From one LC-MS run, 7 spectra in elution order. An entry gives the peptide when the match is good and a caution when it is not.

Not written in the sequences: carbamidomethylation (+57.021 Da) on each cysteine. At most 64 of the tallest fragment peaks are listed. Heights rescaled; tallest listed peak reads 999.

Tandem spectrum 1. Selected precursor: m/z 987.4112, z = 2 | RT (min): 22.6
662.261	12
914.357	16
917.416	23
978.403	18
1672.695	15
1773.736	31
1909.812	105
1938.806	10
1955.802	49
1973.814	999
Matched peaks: 917.416 = y(8), 1672.695 = y(15), 1773.736 = y(16) +T, 662.261 = b(7), 914.357 = b(17)++, 978.403 = p-H2O++, 1973.814 = p
Hits: {"AETGSESFTM(ox)GM(ox)NHLSDK": 0.90}
Formula: C79H124N22O33S2 | Calculated mass: 1972.8143 Da | Matched intensity: 87% | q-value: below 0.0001 | Observed mass: 1972.808 Da

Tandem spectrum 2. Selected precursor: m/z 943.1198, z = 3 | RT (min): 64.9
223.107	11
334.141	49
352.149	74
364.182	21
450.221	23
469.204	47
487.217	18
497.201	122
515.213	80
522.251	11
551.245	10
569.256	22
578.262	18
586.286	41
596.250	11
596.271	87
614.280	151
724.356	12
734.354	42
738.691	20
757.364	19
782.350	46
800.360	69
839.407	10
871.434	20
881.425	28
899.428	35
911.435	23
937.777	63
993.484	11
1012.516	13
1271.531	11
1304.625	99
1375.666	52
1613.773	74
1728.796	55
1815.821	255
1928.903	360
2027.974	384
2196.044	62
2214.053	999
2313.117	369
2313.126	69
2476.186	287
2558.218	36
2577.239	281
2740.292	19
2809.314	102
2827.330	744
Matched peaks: 734.354 = y(6), 1304.625 = y(11), 1375.666 = y(12) +A, 1613.773 = y(14) +TH, 1728.796 = y(15) +D, 1815.821 = y(16) +S, 1928.903 = y(17) +L, 2027.974 = y(18) +V, 2214.053 = y(19) +W, 2313.126 = y(20) +V, 2476.186 = y(21) +Y, 2577.239 = y(22) +T, 2740.292 = y(23) +Y, 352.149 = b(3) +SYT, 515.213 = b(4) +Y, 614.280 = b(5) +V, 800.360 = b(6) +W, 899.428 = b(7) +V, 1012.516 = b(8) +L, 2196.044 = y(19)-H2O, 334.141 = b(3)-H2O, 497.201 = b(4)-H2O, 596.271 = b(5)-H2O, 782.350 = b(6)-H2O, 881.425 = b(7)-H2O, 223.107 = a(2), 487.217 = a(4), 586.286 = a(5), 871.434 = a(7), 2827.330 = p
Hits: {"SYTYVWVLSDTHAPTKEDTNCLAR": 0.99}
Formula: C124H187N33O41S | Calculated mass: 2826.3283 Da | Matched intensity: 85% | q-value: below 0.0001 | Observed mass: 2826.338 Da

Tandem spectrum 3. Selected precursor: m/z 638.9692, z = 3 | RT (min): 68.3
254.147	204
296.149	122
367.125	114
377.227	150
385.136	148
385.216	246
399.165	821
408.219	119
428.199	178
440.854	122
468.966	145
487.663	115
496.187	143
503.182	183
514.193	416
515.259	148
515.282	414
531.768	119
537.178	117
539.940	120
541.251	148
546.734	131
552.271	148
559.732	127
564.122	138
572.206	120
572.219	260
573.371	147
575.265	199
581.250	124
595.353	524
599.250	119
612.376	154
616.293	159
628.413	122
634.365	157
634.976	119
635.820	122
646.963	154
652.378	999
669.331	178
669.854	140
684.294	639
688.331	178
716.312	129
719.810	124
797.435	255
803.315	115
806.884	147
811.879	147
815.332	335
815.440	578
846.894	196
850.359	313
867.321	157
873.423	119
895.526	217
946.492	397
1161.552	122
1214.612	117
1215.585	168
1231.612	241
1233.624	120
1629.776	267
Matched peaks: 385.216 = y(3) +HTK, 595.353 = y(5) +PL, 652.378 = y(6) +G, 815.440 = y(7) +Y, 408.219 = y(7)++, 946.492 = y(8) +M, 1231.612 = y(11) +PST, 1629.776 = y(14) +PWD, 684.294 = b(6), 634.365 = y(6)-H2O, 797.435 = y(7)-H2O, 515.259 = y(9)-H2O++, 806.884 = y(14)-NH3++, 850.359 = b(8)-H2O, 399.165 = internal-DPW, 514.193 = internal-DPWD
Hits: {"IGDPWDPSTMYGPLHTK": 0.90}
Formula: C87H127N21O26S | Calculated mass: 1913.8982 Da | Matched intensity: 46% | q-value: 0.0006 | Observed mass: 1913.886 Da

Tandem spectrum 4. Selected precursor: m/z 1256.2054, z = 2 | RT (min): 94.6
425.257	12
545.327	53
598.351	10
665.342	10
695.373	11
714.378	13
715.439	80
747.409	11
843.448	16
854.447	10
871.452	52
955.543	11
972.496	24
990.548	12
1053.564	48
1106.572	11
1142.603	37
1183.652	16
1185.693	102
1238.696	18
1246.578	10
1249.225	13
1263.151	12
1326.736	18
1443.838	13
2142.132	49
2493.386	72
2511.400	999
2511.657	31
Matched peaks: 545.327 = y(5), 715.439 = y(7) +GI, 1185.693 = y(11), 598.351 = b(6), 871.452 = b(9) +DGT, 972.496 = b(10) +T, 1142.603 = b(12) +VA, 1326.736 = b(14) +IA, 1238.696 = y(12)-H2O, 695.373 = b(7)-H2O, 1053.564 = b(11)-H2O, 2511.400 = p
Hits: {"GVVLTQDGTTVAIAPM(ox)LLGIEVGLK": 0.90}
Formula: C112H195N27O35S | Calculated mass: 2510.4030 Da | Matched intensity: 82% | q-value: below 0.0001 | Observed mass: 2510.396 Da

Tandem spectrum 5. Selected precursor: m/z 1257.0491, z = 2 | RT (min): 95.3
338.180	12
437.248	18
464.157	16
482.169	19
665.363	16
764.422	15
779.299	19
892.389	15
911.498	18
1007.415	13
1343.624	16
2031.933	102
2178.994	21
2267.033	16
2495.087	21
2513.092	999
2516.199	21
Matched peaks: 338.180 = y(2) +YR, 437.248 = y(3) +V, 665.363 = y(5) +DI, 764.422 = y(6) +V, 911.498 = y(7) +F, 1343.624 = y(11), 2031.933 = y(17), 2178.994 = y(18) +F, 482.169 = b(4), 779.299 = b(7) +PEA, 892.389 = b(8) +L, 1007.415 = b(9) +D, 464.157 = b(4)-H2O, 2513.092 = p
Hits: {"SCSFPEALDYGDMEFVDIVYR": 0.99}
Formula: C112H161N25O37S2 | Calculated mass: 2512.0927 Da | Matched intensity: 96% | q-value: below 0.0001 | Observed mass: 2512.084 Da

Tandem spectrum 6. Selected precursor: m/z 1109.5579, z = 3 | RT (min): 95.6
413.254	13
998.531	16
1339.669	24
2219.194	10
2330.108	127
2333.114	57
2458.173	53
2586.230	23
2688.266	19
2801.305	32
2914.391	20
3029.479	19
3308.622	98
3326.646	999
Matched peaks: 1339.669 = y(12), 2330.108 = y(21), 2458.173 = y(22) +Q, 2586.230 = y(23) +Q, 2801.305 = y(25) +NT, 2914.391 = y(26) +L, 413.254 = b(3) +WLI, 3326.646 = p
Hits: {"WLILNTQQPDGIFNEFAPVIHAEM(ox)TGNVR": 0.60, "another sequence or form": 0.40}
Observed mass: 3325.652 Da

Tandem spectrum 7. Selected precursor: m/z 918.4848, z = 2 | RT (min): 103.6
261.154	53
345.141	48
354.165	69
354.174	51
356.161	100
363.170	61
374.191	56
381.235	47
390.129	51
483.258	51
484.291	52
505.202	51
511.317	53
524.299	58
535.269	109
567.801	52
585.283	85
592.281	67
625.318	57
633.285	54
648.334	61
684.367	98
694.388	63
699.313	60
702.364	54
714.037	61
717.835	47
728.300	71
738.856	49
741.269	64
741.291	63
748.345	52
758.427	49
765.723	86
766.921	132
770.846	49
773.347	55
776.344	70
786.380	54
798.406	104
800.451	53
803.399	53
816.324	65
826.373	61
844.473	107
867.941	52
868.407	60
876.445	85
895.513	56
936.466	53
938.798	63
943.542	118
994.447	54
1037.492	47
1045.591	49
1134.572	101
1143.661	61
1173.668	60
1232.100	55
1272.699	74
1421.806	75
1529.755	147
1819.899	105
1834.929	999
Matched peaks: 844.473 = y(7), 943.542 = y(8) +V, 1143.661 = y(10) +TV, 1272.699 = y(11) +E, 776.344 = b(7)-H2O
Hits: {"DTSFLETVVDIVQELK": 0.90}
Formula: C82H134N18O29 | Calculated mass: 1834.9564 Da | Matched intensity: 8% | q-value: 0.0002 | Observed mass: 1834.955 Da

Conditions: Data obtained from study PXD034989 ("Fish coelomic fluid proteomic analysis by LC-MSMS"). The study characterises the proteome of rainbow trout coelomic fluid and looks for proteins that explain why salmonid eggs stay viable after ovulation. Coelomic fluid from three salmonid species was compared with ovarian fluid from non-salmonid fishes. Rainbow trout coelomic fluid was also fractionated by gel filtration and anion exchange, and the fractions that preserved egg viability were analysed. The protein sample was treated with trypsin for digestion. The data come from timsTOF Pro.